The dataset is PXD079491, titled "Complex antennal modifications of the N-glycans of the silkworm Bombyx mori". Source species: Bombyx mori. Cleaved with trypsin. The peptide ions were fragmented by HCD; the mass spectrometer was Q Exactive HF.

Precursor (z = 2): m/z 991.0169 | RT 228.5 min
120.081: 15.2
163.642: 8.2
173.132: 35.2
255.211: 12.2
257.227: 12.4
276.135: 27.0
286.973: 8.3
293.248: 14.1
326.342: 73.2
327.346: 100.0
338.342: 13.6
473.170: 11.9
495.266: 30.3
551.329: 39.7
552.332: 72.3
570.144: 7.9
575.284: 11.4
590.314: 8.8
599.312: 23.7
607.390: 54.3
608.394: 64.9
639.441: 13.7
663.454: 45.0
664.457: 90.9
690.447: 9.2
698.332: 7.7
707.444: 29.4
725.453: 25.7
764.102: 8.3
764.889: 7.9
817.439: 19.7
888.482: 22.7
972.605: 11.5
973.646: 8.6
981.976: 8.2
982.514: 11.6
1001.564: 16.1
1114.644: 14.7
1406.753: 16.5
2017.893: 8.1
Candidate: FQAEVYELLAQVENVTK, 90%
Chemical formula: C90H141N21O29 | Theoretical neutral mass: 1980.0204 Da | Precursor mass error: -0.6 ppm | Bond coverage: 7 of 16 | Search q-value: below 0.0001 | Organism: Bombyx mori | Neutral mass: 1980.019 Da | Order not fixed by the main ion series: F1-Q2, A3-V5, Y6-E7, Q11-V12, E13-K17
Fragment ions:
imm F 120.081
b2 276.135
b5 575.284
y5 590.314
y7 817.439
y8 888.482
prec-NH3^2 982.514
y9 1001.564
y10 1114.644
y12 1406.753